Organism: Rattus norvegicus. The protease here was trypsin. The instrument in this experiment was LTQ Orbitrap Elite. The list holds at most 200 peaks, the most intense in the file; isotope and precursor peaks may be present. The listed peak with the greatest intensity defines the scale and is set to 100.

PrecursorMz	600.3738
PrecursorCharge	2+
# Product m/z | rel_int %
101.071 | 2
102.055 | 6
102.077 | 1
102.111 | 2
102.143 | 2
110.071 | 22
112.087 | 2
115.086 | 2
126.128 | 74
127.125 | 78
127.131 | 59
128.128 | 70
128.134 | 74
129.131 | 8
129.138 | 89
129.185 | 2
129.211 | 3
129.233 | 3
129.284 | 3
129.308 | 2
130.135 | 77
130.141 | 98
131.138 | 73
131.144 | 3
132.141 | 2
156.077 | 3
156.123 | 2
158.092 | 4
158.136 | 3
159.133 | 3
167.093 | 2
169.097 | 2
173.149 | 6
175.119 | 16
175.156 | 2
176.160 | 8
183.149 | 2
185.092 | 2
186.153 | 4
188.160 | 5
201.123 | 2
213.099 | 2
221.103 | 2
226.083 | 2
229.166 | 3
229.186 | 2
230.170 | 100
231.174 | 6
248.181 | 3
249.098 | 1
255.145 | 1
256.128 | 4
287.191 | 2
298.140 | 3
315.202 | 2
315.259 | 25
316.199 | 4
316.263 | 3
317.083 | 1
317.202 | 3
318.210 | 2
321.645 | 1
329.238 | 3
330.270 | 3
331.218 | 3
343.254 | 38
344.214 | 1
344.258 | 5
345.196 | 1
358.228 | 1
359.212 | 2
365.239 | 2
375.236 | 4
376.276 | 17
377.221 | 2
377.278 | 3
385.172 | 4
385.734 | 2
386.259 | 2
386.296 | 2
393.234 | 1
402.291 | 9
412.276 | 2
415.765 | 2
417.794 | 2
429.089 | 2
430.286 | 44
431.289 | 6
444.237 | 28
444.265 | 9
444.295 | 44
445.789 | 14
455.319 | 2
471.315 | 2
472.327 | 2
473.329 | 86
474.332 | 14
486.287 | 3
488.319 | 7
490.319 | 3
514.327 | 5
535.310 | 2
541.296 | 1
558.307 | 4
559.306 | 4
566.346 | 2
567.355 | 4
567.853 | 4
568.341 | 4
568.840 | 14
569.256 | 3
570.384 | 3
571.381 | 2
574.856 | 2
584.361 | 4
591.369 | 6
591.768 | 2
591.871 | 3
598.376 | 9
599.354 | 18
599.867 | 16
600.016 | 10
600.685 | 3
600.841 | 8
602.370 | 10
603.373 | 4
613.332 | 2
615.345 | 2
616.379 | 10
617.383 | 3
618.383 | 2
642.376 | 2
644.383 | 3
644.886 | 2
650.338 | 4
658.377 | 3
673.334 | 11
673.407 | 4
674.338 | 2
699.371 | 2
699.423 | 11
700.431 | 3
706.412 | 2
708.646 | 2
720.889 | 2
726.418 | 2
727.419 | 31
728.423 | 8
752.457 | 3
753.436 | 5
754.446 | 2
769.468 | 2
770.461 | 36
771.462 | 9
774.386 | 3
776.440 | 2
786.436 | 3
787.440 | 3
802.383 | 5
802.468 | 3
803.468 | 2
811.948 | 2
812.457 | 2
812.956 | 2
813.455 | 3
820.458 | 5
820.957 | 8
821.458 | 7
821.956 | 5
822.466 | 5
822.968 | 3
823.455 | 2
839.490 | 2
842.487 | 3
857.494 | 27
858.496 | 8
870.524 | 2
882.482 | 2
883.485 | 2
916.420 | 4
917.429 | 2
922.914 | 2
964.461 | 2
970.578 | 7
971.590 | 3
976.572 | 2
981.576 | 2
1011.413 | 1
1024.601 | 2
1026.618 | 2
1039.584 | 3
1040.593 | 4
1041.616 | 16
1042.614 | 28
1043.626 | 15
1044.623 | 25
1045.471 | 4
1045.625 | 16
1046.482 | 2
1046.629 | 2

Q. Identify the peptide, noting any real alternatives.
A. {"(+229.16)-LSPAEPK(+229.16)": "high"}

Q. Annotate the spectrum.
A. 376.276 (y1), 473.329 (y2), 602.370 (y3), 673.407 (y4), 770.461 (y5), 385.734 (y5^2), 857.494 (y6), 343.254 (b1), 430.286 (b2), 598.376 (b4), 727.419 (b5), 455.319 (y2-18), 584.361 (y3-18), 752.457 (y5-18), 753.436 (y5-17), 377.221 (y5-17^2), 839.490 (y6-18), 412.276 (b2-18), 315.259 (a1), 402.291 (a2), 570.384 (a4), 699.423 (a5), 591.369 (parent-18^2), 256.128 (internal-SPA), 298.140 (internal-PAE), 385.172 (internal-SPAE), 102.055 (immonium E), 230.170 (whole tag), 126.128 (reporter), 127.125 (reporter), 127.131 (reporter), 128.128 (reporter), 128.134 (reporter), 129.131 (reporter), 129.138 (reporter), 130.135 (reporter), 130.141 (reporter), 131.138 (reporter), 131.144 (reporter), 132.141 (reporter isotope), 231.174 (whole tag isotope), 316.263 (a1 isotope), 344.258 (b1 isotope), 377.278 (y1 isotope), 431.289 (b2 isotope), 474.332 (y2 isotope), 591.871 (parent-18^2 isotope), 603.373 (y3 isotope), 700.431 (a5 isotope), 728.423 (b5 isotope), 754.446 (y5-17 isotope), 771.462 (y5 isotope), 858.496 (y6 isotope)